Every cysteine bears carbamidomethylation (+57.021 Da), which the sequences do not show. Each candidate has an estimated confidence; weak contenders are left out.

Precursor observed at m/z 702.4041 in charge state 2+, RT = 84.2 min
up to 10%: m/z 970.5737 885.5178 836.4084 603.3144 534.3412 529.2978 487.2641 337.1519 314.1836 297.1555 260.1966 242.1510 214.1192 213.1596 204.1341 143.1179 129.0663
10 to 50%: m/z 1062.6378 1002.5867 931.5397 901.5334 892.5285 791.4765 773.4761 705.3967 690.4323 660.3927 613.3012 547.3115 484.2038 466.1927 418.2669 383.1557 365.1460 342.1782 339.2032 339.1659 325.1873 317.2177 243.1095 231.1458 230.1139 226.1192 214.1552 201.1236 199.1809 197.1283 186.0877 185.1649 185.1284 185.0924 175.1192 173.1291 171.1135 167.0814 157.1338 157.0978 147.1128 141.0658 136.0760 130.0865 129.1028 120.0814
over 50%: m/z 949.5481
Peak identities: {"120.0814": "immonium F", "129.1028": "a2", "157.0978": "b2", "175.1192": "y1", "214.1192": "b3", "243.1095": "internal GGQ", "314.1836": "a4", "342.1782": "b4", "534.3412": "y4", "690.4323": "y6", "773.4761": "y7-H2O", "791.4765": "y7", "892.5285": "y8", "931.5397": "y9-H2O", "949.5481": "y9", "1062.6378": "y10"}
Match: VGGQIGTTGVFVIR, confident, 99%
Calculated monoisotopic mass: 1402.7932 Da; Explained intensity: 33%; Bond coverage: 9 of 13; Residues the ladder does not order: V1-G2, G9-V10, F11-I13

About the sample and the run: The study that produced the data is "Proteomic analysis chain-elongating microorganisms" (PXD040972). Sample details: organism: Clostridium kluyveri-dominated enrichment culture; material: cell pellet; medium: mineral medium. Enzymatic digestion was performed using trypsin. Instrument: Q Exactive; fragmentation: HCD.